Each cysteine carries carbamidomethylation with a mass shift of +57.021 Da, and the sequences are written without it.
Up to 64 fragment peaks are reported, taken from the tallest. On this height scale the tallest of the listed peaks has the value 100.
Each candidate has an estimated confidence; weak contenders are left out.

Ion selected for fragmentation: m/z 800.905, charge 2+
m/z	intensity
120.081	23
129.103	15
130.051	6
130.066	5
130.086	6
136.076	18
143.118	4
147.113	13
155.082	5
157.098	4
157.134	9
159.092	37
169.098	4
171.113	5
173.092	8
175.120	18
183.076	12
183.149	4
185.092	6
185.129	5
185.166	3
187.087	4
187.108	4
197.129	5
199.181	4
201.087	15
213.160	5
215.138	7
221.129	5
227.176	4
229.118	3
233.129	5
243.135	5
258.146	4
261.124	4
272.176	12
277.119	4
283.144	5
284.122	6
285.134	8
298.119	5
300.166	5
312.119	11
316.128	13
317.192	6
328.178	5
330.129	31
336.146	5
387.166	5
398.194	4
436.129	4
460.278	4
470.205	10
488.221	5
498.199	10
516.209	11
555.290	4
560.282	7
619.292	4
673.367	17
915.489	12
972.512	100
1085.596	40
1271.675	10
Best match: EAEWIGLELNEAAR (99%)
Modified residues: none; Calculated mass: 1599.7893 Da; Matched intensity: 61%; Bonds covered: 9 of 13; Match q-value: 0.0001; Protein's organism: Caenorhabditis elegans; Precursor neutral mass: 1599.795 Da; Order not fixed by the main ion series: E1-A2, L7-E8, N10-E11
Identified fragments:
972.51  y(9)
1085.60  y(10)
159.09  immonium W
330.13  b(3)
175.12  y(1)
673.37  y(6)
201.09  b(2)
316.13  EW internal
183.08  b(2)-H2O
915.49  y(8)
312.12  b(3)-H2O
516.21  b(4)
1271.68  y(11)
498.20  b(4)-H2O
173.09  a(2)
215.14  LE-CO internal
560.28  y(5)
317.19  y(3)
298.12  EW-H2O internal
243.14  LE internal
171.11  IG internal
300.17  y(3)-NH3
387.17  AEW internal
143.12  IG-CO internal

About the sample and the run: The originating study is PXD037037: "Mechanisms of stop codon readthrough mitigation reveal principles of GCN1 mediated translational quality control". The study's record names Caenorhabditis elegans and Homo sapiens. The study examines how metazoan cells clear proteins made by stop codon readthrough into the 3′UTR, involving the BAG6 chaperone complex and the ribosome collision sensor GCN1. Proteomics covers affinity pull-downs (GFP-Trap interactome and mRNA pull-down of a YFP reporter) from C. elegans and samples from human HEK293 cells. Proteins were cut into peptides with trypsin. Acquired on Q Exactive HF with HCD.